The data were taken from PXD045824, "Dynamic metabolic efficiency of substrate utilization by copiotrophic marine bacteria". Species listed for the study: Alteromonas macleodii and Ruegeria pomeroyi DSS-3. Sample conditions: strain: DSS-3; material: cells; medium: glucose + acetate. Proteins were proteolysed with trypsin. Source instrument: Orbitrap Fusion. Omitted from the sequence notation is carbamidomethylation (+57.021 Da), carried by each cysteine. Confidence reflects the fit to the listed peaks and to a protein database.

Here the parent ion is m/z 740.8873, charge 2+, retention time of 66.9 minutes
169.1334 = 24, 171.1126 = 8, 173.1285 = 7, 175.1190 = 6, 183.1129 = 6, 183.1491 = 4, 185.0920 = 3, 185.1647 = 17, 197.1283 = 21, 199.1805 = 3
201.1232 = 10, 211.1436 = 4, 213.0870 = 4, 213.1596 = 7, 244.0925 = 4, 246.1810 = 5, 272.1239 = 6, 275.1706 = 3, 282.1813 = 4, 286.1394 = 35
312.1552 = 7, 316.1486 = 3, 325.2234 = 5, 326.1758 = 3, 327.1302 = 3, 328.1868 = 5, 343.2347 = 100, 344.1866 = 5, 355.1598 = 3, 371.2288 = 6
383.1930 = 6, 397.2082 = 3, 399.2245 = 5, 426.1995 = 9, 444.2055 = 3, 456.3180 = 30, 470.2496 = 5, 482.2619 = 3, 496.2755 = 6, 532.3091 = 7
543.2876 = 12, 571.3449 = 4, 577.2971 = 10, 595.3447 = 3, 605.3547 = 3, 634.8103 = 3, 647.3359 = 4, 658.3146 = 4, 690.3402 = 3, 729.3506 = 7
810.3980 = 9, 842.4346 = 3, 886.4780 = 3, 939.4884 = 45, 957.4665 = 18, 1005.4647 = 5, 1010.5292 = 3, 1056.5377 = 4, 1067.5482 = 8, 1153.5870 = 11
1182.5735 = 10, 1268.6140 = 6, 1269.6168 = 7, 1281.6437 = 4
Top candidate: IVDPVFYDKEGAK (very high, 99%)
Monoisotopic mass: 1479.7609 Da; Mass error: -0.6 ppm; Matched intensity: 21%; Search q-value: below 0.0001; Protein: Sarcosine oxidase, alpha subunit family (SPO2345, Q5LQY7); Location: 995-1007; Organism: Ruegeria pomeroyi; Measured neutral mass: 1479.760 Da; Residues the ladder does not order: I1-V2, K9-E10, G11-K13
Fragment assignments:
a2	185.1647
y2-NH3	201.1232
b2	213.1596
y3	275.1706
b3	328.1868
y5	532.3091
y10++	577.2971
y11++	634.8103
y6	647.3359
y7	810.3980
y8	957.4665
y9	1056.5377
y10	1153.5870
y11	1268.6140
y11 13C	1269.6168
Likely interfering peptide: VTVDGAPLADAEPAR [z=2] - y1 175.1190, y5 543.2876, y6 658.3146, y7 729.3506, y8 842.4346, y9 939.4884, y10 1010.5292, y11 1067.5482, y12 1182.5735, y13 1281.6437